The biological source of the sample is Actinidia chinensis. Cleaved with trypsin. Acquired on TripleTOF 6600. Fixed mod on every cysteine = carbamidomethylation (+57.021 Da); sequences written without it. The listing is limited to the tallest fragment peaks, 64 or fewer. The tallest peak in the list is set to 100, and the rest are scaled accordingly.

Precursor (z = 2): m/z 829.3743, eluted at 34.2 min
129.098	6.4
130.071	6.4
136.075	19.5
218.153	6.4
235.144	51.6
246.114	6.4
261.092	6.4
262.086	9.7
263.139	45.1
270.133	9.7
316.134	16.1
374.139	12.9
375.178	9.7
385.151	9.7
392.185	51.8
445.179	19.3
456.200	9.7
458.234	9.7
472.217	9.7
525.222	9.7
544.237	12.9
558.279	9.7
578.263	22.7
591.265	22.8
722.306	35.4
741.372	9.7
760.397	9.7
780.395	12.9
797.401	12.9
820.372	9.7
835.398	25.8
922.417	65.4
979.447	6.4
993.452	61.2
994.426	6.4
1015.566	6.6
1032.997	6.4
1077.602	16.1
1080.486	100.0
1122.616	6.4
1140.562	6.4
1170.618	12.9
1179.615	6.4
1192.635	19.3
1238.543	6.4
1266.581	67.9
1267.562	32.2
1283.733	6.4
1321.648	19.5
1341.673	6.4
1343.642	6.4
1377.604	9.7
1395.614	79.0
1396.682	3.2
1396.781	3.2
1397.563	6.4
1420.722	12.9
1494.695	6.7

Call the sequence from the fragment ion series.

With a charge of 2+, the precursor at m/z 829.3743 amounts to 1656.734 Da as a neutral molecule.

y series, reading in from the C-terminus, initial value water plus a proton (19.018):
y2 218.153: +199.135 = a gap consistent with A + K
y(n) 591.265: +373.112 = a gap of unknown composition
y(n) 722.306: +131.041 = M
y(n) 835.398: +113.092 = L/I
y(n) 922.417: +87.019 = S
y(n) 993.452: +71.035 = A
y(n) 1080.486: +87.034 = S
y(n) 1266.581: +186.095 = W
y(n) 1395.614: +129.033 = E
y(n) 1494.695: +99.081 = V
Step from the final y ion to the whole peptide (MH+): 163.05 = Y

b series, reading in from the N-terminus, initial value a proton (1.007):
b2 263.139: +262.132 = a gap consistent with V + Y
b3 392.185: +129.046 = E
b4 578.263: +186.078 = W

That gives YVEWSASLM<gap 373.112><gap 199.135>; these steps do not settle the rest. L = Leu or Ile.

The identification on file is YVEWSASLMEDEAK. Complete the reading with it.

EDE accounts for the 373.112 gap (calc. 373.112).
AK accounts for the 199.135 gap (calc. 199.132).
The peptide's calculated mass is 1656.734 Da.

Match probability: 99%
Fragment assignments:
- immonium Y, 136.075
- y2, 218.153
- a2, 235.144
- int ME, 261.092
- b2, 263.139
- b3, 392.185
- b4, 578.263
- y5, 591.265
- y6, 722.306
- parent-H2O 2+, 820.372
- y7, 835.398
- y8, 922.417
- y9, 993.452
- y10, 1080.486
- y11, 1266.581
- y12-H2O, 1377.604
- y12, 1395.614
- y13, 1494.695